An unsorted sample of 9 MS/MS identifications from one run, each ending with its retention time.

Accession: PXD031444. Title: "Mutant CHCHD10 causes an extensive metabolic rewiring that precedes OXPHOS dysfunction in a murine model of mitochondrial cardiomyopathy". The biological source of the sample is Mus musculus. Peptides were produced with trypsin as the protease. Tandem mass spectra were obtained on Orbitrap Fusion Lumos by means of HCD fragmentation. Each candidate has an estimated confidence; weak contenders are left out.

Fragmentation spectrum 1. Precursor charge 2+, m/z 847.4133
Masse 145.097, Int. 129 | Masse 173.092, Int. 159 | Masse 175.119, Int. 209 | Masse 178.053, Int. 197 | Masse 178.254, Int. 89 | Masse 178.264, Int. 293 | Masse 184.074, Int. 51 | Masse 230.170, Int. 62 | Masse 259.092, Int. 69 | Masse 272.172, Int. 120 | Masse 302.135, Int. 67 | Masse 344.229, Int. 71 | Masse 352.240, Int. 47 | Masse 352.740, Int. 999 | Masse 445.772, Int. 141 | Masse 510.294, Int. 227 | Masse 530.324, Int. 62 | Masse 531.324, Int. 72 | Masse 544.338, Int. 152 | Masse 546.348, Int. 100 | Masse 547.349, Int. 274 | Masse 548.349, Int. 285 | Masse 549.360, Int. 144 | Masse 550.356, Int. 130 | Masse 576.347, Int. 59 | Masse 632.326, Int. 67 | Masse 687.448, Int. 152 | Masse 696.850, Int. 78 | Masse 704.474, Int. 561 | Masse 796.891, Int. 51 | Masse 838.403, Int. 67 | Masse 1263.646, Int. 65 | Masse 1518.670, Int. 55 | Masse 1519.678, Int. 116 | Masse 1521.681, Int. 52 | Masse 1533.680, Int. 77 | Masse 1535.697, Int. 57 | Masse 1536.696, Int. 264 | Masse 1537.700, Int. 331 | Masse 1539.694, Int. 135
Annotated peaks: a2 145.097, b2 173.092, y1 175.119, b3 302.135, y6++ 510.294, y8++ 632.326, y3-NH3 687.448, y9++ 696.850, y3 704.474, y11++ 796.891, p-H2O++ 838.403, y8 1263.646
Leading candidate: TAEEEDEADPK[+304.2071]R
How sure: 0.99
RT: 11.1 min

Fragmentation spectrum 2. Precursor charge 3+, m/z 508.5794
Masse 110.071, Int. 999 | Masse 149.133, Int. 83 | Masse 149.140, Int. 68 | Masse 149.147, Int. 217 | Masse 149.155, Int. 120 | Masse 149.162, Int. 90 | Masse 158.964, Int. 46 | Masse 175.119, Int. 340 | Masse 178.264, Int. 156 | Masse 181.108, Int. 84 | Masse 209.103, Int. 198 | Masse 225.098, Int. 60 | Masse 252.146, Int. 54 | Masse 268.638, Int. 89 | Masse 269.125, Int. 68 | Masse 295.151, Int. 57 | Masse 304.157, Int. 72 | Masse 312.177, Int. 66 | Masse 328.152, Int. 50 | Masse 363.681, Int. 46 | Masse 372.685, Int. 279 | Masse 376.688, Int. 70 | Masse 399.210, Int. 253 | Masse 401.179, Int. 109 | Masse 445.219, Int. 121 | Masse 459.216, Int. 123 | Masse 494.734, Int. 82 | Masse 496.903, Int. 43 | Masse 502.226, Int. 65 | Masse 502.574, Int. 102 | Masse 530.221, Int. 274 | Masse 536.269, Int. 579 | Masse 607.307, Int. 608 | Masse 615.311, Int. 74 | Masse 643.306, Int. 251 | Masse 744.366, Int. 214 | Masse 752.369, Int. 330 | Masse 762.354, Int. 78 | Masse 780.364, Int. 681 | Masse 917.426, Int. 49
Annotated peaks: imm. H 110.071, y1 175.119, internal-HA-CO 181.108, internal-HA 209.103, internal-HS 225.098, y4++ 268.638, b2-NH3 269.125, y2-NH3 295.151, y5++ 304.157, y2 312.177, y6-H2O++ 363.681, y6++ 372.685, y3 399.210, b3 401.179, b7++ 459.216, b8++ 494.734, a4 502.226, p-H2O+++ 502.574, b4 530.221, y4 536.269, y5 607.307, a5 615.311, b5 643.306, y6 744.366, a6 752.369, b6-H2O 762.354, b6 780.364, b7 917.426
Leading candidate: ERDELHHAHSHR
How sure: 0.99
RT: 8.3 min

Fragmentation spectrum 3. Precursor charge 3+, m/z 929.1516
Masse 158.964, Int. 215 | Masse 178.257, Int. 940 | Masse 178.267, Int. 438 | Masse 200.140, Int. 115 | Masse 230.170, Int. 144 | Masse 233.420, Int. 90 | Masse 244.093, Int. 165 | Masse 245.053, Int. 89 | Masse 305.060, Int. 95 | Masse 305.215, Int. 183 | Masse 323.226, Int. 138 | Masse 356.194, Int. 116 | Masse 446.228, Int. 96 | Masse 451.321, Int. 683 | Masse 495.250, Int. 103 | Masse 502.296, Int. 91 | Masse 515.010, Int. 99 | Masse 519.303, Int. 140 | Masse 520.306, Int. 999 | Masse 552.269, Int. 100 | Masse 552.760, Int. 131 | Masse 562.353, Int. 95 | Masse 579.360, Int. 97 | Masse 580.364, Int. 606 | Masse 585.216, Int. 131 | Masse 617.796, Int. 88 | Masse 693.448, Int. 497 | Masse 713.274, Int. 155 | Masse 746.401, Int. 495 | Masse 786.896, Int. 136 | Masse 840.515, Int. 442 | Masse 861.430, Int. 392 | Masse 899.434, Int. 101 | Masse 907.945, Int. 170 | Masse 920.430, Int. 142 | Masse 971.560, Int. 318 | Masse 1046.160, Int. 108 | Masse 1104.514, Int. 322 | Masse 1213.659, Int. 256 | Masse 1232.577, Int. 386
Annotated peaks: internal-DQ 244.093, cleaved tag 305.215, internal-QIN 356.194, y1 451.321, b2-H2O 502.296, b2 520.306, y2-H2O 562.353, y2 580.364, internal-PEDQD 585.216, y3 693.448, internal-PEDQDQ 713.274, b4 746.401, y4 840.515, b5 861.430, y5 971.560, b7 1104.514, y8 1213.659, b8 1232.577
Leading candidate: [+304.2071]-SQPEDQDQINIGNAMFIEK[+304.2071]
How sure: 0.99
RT: 78.2 min

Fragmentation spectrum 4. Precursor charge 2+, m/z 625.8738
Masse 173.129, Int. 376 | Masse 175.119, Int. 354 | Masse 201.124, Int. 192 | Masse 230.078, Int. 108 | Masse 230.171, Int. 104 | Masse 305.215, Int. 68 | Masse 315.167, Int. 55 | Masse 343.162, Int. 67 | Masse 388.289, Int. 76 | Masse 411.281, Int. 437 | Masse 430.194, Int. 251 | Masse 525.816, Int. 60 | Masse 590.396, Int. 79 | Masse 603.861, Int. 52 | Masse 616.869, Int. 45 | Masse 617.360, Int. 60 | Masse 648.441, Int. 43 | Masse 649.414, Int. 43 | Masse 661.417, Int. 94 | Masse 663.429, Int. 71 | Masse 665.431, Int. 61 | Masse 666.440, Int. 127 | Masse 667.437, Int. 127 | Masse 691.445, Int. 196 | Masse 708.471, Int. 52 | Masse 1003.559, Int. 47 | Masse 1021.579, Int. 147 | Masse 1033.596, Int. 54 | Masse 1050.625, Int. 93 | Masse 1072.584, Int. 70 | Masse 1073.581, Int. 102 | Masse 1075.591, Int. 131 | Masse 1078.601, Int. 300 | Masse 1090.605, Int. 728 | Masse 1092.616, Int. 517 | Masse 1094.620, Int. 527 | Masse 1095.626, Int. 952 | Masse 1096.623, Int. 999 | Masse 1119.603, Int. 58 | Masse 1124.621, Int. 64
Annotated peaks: a2 173.129, y1 175.119, b2 201.124, cleaved tag 305.215, b3 315.167, internal-LND 343.162, y4++ 411.281, b4 430.194, y6++ 525.816, y2-NH3 590.396, p-H2O++ 616.869, p-NH3++ 617.360, y3-NH3 691.445, y3 708.471, y6-NH3 1033.596, y6 1050.625
Leading candidate: SLNDITK[+304.2071]R
How sure: 0.95
RT: 18.1 min

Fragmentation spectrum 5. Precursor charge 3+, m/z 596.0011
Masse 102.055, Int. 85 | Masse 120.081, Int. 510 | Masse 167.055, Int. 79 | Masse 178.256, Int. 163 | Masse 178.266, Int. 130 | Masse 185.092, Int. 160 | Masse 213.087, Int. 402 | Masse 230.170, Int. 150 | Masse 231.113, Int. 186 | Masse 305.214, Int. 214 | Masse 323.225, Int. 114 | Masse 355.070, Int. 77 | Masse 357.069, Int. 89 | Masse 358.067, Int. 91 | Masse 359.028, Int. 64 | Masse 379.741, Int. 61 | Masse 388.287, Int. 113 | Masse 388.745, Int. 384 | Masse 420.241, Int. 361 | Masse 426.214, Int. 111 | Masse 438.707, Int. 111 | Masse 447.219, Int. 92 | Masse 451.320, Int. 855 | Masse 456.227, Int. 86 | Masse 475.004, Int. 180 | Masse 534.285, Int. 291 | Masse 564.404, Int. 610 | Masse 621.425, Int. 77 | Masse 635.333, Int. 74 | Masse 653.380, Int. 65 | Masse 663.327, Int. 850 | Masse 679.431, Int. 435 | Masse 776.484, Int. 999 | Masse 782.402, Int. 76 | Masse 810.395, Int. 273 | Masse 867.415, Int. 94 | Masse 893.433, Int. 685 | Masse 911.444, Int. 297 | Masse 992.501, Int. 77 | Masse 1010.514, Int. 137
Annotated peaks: imm. E 102.055, imm. F 120.081, internal-PD-CO 185.092, internal-PD 213.087, cleaved tag 305.214, y4-H2O++ 379.741, y4++ 388.745, b1 420.241, y1 451.320, b2 534.285, y2 564.404, a3 635.333, b3 663.327, y3 679.431, y4 776.484, a4 782.402, b4 810.395, b5-H2O 893.433, b5 911.444, b6-H2O 992.501, b6 1010.514
Leading candidate: [+304.2071]-N[+0.9840]NEFTVPDLK[+304.2071]
How sure: 0.98
RT: 68.2 min

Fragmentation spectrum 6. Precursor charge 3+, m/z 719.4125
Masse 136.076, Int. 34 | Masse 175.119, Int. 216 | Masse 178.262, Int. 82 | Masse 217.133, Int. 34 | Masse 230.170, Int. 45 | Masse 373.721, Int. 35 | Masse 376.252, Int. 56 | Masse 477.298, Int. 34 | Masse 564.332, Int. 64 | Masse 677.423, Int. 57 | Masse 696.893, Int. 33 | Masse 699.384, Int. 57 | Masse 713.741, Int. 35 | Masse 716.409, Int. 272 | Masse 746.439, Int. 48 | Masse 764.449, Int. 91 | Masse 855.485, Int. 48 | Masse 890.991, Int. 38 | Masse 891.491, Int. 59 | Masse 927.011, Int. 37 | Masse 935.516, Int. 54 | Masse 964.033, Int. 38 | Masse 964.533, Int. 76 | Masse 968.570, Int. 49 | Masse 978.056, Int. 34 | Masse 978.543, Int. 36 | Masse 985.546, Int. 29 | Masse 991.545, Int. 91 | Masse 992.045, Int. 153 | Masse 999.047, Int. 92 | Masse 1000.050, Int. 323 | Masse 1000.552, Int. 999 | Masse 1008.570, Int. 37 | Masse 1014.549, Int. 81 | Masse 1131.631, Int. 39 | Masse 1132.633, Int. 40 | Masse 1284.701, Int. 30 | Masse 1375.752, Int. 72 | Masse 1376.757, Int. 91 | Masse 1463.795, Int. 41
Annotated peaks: imm. Y 136.076, y1 175.119, b1 376.252, b2 477.298, b3 564.332, y11++ 696.893, y6-NH3 699.384, p-NH3+++ 713.741, y6 716.409, b5-H2O 746.439, b5 764.449, y7-NH3 855.485, y15++ 890.991, y15++ isotope 891.491, y8-NH3 968.570, b7 1008.570, y9-NH3 1131.631, y9-NH3 isotope 1132.633, y11-NH3 1375.752, y11-NH3 isotope 1376.757
Leading candidate: [+304.2071]-ATSLSPFYLRPPSFLR
How sure: 0.99
RT: 89.6 min

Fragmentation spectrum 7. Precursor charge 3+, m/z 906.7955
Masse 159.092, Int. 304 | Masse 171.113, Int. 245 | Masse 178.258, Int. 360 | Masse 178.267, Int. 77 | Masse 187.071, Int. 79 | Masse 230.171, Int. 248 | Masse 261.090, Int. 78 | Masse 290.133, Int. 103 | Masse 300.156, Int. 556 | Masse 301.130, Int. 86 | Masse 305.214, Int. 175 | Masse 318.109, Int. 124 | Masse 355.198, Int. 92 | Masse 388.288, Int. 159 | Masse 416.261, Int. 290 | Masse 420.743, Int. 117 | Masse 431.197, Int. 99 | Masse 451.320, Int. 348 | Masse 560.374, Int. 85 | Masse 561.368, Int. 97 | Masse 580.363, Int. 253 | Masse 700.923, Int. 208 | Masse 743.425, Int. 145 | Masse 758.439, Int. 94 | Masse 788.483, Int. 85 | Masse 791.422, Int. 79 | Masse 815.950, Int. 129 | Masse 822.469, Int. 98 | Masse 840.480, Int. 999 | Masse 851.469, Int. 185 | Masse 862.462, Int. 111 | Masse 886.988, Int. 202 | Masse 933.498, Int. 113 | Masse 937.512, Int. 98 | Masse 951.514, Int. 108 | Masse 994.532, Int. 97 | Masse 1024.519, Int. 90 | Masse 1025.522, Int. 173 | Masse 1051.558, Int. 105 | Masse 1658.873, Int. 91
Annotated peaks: imm. W 159.092, b2 171.113, internal-GE 187.071, internal-EM 261.090, b3 300.156, internal-WN 301.130, cleaved tag 305.214, internal-GEM 318.109, y4++ 420.743, b4 431.197, y1 451.320, internal-K[+304.2071]Q 561.368, y2 580.363, y6++ 700.923, y3 743.425, y7++ 758.439, internal-DDK[+304.2071]Q 791.422, y8++ 815.950, y4-H2O 822.469, y4 840.480, y9++ 851.469, y10++ 886.988, y11++ 937.512, y5-NH3 951.514, y12++ 994.532, y13++ 1051.558
Leading candidate: LGEMWNNTAADDK[+304.2071]QPYEK[+304.2071]
How sure: 0.99
RT: 50.5 min

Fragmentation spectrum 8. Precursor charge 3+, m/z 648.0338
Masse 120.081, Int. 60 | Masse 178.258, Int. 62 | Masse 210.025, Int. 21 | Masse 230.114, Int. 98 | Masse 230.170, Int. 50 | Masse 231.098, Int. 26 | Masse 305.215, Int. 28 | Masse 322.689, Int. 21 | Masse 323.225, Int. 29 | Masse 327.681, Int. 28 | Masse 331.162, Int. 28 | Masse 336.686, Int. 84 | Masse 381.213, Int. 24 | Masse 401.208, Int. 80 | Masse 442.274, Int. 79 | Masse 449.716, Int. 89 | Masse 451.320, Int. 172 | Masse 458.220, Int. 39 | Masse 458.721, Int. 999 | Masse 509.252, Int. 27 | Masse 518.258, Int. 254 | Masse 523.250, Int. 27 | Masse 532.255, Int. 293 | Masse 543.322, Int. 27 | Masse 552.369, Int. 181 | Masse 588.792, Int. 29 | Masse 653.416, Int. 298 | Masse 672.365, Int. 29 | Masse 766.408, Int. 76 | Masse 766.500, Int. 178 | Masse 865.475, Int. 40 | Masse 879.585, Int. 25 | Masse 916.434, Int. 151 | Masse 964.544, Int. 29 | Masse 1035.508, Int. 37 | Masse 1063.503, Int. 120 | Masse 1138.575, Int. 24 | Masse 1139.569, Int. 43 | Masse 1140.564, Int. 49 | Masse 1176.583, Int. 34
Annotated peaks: imm. F 120.081, internal-TE 231.098, cleaved tag 305.215, b3-H2O++ 327.681, b3++ 336.686, b4++ 401.208, b1 442.274, b5-H2O++ 449.716, y1 451.320, b5++ 458.721, b6-H2O++ 523.250, b6++ 532.255, b2 543.322, y2 552.369, b7++ 588.792, y3 653.416, b3 672.365, y4 766.500, y5 879.585, b5 916.434, a6 1035.508, b6 1063.503, b7 1176.583
Leading candidate: [+304.2071]-HTEEDFIITTK[+304.2071]
How sure: 0.99
RT: 51.9 min

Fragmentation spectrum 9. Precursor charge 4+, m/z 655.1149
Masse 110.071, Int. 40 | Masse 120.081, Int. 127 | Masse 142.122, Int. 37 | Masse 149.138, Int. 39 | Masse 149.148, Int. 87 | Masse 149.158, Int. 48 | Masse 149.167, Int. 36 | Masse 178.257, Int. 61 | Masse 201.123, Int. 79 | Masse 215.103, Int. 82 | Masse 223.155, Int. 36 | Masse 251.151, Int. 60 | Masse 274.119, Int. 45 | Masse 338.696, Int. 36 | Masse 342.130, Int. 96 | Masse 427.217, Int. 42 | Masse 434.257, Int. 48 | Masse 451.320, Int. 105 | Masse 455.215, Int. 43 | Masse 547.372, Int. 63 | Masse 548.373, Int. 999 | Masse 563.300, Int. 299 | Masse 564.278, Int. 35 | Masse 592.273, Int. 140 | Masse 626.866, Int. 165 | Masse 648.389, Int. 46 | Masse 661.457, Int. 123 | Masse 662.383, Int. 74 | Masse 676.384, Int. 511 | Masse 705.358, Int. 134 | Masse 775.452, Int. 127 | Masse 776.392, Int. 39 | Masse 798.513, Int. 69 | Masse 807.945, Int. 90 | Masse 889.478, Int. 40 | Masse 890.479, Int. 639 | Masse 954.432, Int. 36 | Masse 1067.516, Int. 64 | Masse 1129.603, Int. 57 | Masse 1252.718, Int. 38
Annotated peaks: imm. H 110.071, imm. F 120.081, internal-VD 215.103, internal-IH-CO 223.155, internal-IH 251.151, internal-PED 342.130, b1 434.257, y1 451.320, internal-PEDI 455.215, y2 548.373, b2 563.300, internal-PEDIH 592.273, y8++ 626.866, a3 648.389, y3 661.457, y9++ 662.383, b3 676.384, internal-PEDIHI 705.358, b4 775.452, y4 798.513, y12++ 807.945, b5 890.479, b8-H2O 1129.603, y8 1252.718
Leading candidate: [+304.2071]-EEIVDIGSFAPEDIHIPK[+304.2071]
How sure: 0.99
RT: 91.2 min